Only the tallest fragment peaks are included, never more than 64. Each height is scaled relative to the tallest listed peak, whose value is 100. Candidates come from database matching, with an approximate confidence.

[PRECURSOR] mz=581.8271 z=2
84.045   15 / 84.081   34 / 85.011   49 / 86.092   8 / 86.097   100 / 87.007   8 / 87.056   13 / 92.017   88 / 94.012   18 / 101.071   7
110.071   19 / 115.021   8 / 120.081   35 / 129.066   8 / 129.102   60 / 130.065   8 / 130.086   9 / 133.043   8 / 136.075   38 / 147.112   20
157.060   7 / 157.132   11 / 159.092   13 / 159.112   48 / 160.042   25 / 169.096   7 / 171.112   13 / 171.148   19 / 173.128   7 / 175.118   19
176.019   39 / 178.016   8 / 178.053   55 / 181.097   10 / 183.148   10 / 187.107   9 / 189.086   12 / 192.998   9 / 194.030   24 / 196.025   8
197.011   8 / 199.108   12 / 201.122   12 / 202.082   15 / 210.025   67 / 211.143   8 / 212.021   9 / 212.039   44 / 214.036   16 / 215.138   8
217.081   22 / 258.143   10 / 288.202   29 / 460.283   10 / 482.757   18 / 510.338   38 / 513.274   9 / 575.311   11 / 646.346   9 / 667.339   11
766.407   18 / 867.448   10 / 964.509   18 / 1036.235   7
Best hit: VVPTVYTDIR (99%)
Mods: none; Chemical formula: C53H87N13O16; Theoretical neutral mass: 1161.6394 Da; Error: +0.2 ppm; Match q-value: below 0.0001
Ions assigned: 175.118 y1, 288.202 y2, 667.339 y5, 766.407 y6, 867.448 y7, 964.509 y8, 482.757 y8++, 171.148 a2, 86.097 immonium L/I, 136.075 immonium Y

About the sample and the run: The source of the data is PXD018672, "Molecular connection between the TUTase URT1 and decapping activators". In terms of species, the sample is from Arabidopsis thaliana. Proteins were subjected to digestion with trypsin.